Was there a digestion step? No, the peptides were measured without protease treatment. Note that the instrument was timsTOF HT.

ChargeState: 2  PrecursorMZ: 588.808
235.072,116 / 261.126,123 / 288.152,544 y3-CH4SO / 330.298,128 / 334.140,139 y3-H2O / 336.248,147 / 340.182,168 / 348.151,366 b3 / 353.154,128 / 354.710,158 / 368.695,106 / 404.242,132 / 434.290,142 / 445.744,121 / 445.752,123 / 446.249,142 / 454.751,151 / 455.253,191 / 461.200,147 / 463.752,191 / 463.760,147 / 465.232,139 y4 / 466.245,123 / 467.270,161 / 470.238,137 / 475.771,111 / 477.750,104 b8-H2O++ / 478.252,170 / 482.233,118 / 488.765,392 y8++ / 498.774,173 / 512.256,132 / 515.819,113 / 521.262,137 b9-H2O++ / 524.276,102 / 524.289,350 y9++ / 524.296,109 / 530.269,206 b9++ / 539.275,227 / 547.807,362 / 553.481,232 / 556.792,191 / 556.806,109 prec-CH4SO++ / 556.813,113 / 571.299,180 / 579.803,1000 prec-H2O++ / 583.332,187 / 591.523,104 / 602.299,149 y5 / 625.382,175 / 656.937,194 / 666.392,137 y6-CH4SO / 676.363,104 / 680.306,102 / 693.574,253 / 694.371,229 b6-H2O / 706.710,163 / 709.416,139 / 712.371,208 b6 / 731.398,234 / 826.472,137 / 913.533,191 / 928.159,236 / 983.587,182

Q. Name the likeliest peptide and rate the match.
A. EAFVKHIM(ox)SV (secure, 98%)